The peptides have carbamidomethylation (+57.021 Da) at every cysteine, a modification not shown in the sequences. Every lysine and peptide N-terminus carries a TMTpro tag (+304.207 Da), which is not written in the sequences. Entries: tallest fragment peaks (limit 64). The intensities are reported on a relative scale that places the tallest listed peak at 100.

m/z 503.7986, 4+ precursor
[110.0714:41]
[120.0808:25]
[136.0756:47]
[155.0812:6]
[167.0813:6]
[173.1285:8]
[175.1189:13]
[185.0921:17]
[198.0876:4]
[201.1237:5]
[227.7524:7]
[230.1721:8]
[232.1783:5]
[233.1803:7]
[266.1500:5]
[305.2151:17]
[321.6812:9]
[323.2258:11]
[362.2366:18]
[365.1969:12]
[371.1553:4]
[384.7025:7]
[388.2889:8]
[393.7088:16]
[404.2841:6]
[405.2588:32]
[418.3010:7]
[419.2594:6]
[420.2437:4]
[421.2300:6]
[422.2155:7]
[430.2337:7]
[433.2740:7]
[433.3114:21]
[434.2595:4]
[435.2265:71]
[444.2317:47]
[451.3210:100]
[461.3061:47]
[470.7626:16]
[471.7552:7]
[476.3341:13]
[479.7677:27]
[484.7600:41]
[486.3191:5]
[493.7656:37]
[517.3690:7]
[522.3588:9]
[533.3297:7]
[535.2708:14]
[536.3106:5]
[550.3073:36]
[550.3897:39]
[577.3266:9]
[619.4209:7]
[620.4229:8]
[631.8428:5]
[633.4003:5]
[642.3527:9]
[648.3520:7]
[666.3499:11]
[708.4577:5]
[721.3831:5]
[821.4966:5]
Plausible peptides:
1) AEHSGTVLYSLVK, probability 0.99
Precursor mass error: +2.7 ppm
Protein match: Protocadherin Fat 1 (FAT1, Q14517)
Location: 2727-2739
Observed mass: 2011.165 Da
Matched peaks: 110.07 -> immonium H, 136.08 -> immonium Y, 173.13 -> int TV-CO, 201.12 -> int TV, 305.22 -> cleaved tag, 321.68 -> b3++, 365.20 -> b4++, 384.70 -> b5-H2O++, 393.71 -> b5++, 433.31 -> y1-H2O, 435.23 -> b6-H2O++, 444.23 -> b6++, 451.32 -> y1, 484.76 -> b7-H2O++, 493.77 -> b7++, 550.31 -> b8++, 550.39 -> y2, 631.84 -> b9++, 633.40 -> y9-H2O++, 642.35 -> b3, 666.35 -> b10-H2O++

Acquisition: Material from Homo sapiens was analysed. Experimental condition: material: cells. The protein sample was treated with trypsin for digestion. The experiment used HCD for fragmentation.